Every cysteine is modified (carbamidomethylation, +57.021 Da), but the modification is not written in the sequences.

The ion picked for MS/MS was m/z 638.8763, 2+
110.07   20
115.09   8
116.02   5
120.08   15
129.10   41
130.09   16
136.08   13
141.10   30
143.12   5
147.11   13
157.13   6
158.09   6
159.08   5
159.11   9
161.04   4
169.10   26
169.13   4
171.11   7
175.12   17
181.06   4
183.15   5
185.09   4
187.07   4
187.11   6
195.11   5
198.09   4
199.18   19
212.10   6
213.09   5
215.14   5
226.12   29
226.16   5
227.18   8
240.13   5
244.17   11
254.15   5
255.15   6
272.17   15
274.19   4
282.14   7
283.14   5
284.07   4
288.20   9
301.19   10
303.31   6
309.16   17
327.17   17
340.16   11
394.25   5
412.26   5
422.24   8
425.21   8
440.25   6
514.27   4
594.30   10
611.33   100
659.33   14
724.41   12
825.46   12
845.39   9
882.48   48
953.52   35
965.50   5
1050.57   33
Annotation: 175.12: y1 +R, 272.17: y2 +P, 514.27: y4 +NQ, 611.33: y5 +P, 724.41: y6 +L, 825.46: y7 +T, 882.48: y8 +G, 953.52: y9 +A, 1050.57: y10 +P, 227.18: b2 +IL, 158.09: y1-NH3, 255.15: y2-NH3, 594.30: y5-NH3, 199.18: a2, 141.10: PA-CO internal, 159.08: GT internal, 169.10: PA internal, 212.10: PN internal, 215.14: TL internal, 226.12: QP internal, 327.17: PAGT internal, 340.16: PNQ internal, 440.25: PAGTL internal
Proposed peptide: ILPAGTLPNQPR - 99%
Chemical formula: C57H97N17O16
Monoisotopic mass: 1275.7299 Da
Precursor error: +6.4 ppm
Share of listed intensity explained: 57%
Bond coverage: 9 of 11
Neutral mass: 1275.738 Da
Residues whose order the peaks leave open: N9-Q10

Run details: Species of origin: Mus musculus. Proteomic comparison of isolated lung alveolar type 2 cells from postnatal day 21 mice. Mice carry the surfactant protein C I73T knock-in mutation, with or without AT2-specific Emc3 deletion, and are compared with controls. The aim is to see how Emc3 loss changes the proteome altered by the mutation. The protease here was trypsin. Recorded with HCD fragmentation (instrument: Q Exactive HF).